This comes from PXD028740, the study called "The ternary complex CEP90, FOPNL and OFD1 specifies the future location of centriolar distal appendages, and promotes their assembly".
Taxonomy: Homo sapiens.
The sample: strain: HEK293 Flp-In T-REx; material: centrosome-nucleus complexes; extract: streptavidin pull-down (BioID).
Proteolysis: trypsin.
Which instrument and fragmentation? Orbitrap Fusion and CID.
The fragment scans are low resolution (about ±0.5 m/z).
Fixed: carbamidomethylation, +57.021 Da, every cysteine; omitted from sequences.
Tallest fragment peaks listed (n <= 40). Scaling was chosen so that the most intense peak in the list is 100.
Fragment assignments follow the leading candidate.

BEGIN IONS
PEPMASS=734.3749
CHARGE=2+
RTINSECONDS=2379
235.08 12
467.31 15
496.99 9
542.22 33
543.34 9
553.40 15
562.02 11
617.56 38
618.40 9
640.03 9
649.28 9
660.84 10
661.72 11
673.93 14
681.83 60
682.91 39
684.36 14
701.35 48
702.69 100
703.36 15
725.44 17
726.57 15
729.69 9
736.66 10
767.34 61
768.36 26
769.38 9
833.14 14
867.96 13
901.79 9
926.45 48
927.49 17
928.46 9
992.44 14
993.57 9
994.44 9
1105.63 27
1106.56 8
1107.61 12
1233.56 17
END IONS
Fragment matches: 235.08 is y2; 701.35 is y6; 926.45 is y9; 542.22 is b5; 767.34 is b8; 992.44 is b10; 1105.63 is b11; 553.40 is b11 2+; 1233.56 is b12; 617.56 is b12 2+; 660.84 is b13 2+; 684.36 is y6-NH3; 725.44 is precursor-H2O 2+; 543.34 is b5 isotope; 768.36 is b8 isotope; 927.49 is y9 isotope; 993.57 is b10 isotope; 1106.56 is b11 isotope
Plausible peptides:
- LKGQDPGAPQLQSE	0.90
Formula: C62H102N18O23 | Monoisotopic mass: 1466.7365 Da | Precursor mass error: -0.9 ppm | Intensity explained: 51% | Cleavages seen: 6 of 13 | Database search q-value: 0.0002 | Protein: G patch domain-containing protein 4 (GPATCH4, Q5T3I0) | Protein's organism: Homo sapiens | Specificity: one end was not made by the enzyme